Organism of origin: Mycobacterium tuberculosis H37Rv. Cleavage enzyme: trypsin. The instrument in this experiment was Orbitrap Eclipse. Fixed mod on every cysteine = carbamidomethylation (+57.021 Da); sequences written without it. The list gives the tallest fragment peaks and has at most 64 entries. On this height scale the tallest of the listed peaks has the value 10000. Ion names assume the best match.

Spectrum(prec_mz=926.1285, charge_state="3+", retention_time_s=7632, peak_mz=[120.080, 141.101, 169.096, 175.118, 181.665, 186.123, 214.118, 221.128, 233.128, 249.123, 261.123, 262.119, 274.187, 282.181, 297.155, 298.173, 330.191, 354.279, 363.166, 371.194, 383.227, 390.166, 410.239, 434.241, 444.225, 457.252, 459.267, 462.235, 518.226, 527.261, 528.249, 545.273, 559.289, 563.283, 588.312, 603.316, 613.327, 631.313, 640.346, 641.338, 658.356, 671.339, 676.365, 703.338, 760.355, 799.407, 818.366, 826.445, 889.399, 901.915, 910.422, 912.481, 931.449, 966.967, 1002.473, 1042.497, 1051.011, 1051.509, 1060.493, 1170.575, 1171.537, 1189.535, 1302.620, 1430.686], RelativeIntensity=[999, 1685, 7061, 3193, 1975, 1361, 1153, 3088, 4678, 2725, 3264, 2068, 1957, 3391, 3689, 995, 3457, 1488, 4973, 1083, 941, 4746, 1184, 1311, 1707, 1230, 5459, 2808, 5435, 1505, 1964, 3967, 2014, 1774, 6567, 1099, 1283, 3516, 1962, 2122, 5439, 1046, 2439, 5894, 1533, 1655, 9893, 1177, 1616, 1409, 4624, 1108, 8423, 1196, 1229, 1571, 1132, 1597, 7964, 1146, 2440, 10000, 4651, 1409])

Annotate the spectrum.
{"175.118": "y1", "274.187": "y2", "459.267": "y4", "588.312": "y5", "703.338": "y6", "818.366": "y7", "931.449": "y8", "1060.493": "y9", "1189.535": "y10", "1302.620": "y11", "1430.686": "y12", "910.422": "y15^2", "966.967": "y16^2", "1002.473": "y17^2", "1051.011": "y18^2", "249.123": "b2", "363.166": "b3", "462.235": "b4", "563.283": "b5", "676.365": "b6", "901.915": "y15-17^2", "444.225": "b4-18", "545.273": "b5-18", "658.356": "b6-18", "826.445": "b8-18", "221.128": "a2", "434.241": "a4", "141.101": "int. PA-28", "169.096": "int. PA", "186.123": "int. NV-28", "214.118": "int. NV", "233.128": "int. PY-28", "261.123": "int. PY", "262.119": "int. FN", "282.181": "int. IPA", "371.194": "int. EQL", "383.227": "int. TIPA", "390.166": "int. PYE", "518.226": "int. PYEQ", "631.313": "int. PYEQL", "671.339": "int. PAIPYE", "760.355": "int. PYEQLE", "120.080": "imm F", "1051.509": "y18^2 isotope"}

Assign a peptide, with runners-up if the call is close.
TFNVTIPAIPYEQLEELDDEGQVR
ID confidence: secure, 99%